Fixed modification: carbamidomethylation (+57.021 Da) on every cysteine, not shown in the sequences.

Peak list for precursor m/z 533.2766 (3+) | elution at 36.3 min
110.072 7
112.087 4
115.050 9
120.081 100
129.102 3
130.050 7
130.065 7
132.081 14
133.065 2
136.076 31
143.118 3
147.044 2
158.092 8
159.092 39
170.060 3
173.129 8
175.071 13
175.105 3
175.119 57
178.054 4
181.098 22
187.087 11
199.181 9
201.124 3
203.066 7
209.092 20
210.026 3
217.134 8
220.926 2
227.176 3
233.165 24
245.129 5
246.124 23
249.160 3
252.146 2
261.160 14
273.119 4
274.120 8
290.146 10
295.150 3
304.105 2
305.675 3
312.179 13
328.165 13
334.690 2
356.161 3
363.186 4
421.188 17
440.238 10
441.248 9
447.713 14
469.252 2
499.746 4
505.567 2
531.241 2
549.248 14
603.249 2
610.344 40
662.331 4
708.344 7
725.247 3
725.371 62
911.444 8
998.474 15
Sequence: EPFLISWN(+0.98)GLQHR
Posterior probability: 0.99
PTMs: deamidation on N8
Chemical formula: C74H108N20O20
Calculated mass: 1596.8049 Da
Matched intensity: 69%
Bonds covered: 7 of 12
Neutral mass: 1596.808 Da
Identified fragments:
y1 +R	175.12
y2 +H	312.18
y3 +Q	440.24
y5 +GL	610.34
y5 2+	305.68
y6 +N(+0.98)	725.37
y6 2+	363.19
y7 +W	911.44
y8 +S	998.47
y8 2+	499.75
y1-NH3	158.09
y2-NH3	295.15
y6-NH3	708.34
y7-NH3 2+	447.71
b2-H2O	209.09
b3-H2O	356.16
b4-H2O	469.25
IS-CO internal	173.13
LI-CO internal	199.18
IS internal	201.12
PF-CO internal	217.13
LI internal	227.18
FL-CO internal	233.17
PF internal	245.13
SW-CO internal	246.12
FL internal	261.16
SW internal	274.12
immonium H	110.07
immonium R-NH3	112.09
immonium F	120.08
immonium W	159.09

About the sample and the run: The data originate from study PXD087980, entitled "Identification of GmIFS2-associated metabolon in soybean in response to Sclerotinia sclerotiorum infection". The sample derives from Glycine max. The sample: strain: Williams 82; material: stem; genotype: GmIFS2-YFP transgenic; treatment: Sclerotinia sclerotiorum infection; extract: anti-GFP co-immunoprecipitation. The proteins underwent trypsin digestion. Instrument for these spectra: Q Exactive.